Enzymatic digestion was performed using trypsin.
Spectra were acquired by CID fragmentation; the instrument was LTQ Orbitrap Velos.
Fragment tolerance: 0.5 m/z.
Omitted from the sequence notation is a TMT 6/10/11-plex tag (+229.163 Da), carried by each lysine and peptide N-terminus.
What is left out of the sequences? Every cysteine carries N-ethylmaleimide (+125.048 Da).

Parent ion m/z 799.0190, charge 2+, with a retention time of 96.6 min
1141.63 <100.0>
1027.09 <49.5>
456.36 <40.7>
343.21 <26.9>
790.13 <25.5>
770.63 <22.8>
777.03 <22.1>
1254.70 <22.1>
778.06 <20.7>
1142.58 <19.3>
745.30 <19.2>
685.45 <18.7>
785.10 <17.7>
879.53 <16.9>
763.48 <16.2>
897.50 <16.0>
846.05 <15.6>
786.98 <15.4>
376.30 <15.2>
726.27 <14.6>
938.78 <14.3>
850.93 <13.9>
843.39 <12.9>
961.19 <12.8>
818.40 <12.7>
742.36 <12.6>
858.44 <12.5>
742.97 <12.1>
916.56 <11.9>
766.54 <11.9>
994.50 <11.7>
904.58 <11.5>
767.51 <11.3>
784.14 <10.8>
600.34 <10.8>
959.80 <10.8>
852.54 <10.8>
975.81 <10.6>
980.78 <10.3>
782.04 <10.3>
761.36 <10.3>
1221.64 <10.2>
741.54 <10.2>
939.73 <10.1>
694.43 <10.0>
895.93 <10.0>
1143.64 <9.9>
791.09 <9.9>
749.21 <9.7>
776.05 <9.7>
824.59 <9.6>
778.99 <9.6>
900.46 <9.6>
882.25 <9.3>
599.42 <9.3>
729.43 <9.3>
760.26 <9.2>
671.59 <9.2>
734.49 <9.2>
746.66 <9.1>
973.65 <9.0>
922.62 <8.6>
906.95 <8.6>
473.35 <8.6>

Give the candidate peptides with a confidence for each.
IIPWIQQLK (confidence 98%)

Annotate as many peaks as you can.
376.30 → y1+ +K
745.30 → y4+ +QQL
858.44 → y5+ +I
1141.63 → y7+ +PW
1254.70 → y8+ +I
343.21 → b1+ +I
456.36 → b2+ +I
852.54 → b5+ +PWI
1221.64 → b8+ +QQL
599.42 → y3-H2O+
600.34 → y3-NH3+
790.13 → parent-H2O++
1142.58 → y7+ isotope

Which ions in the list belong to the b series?
b1, b2, b5 and b8.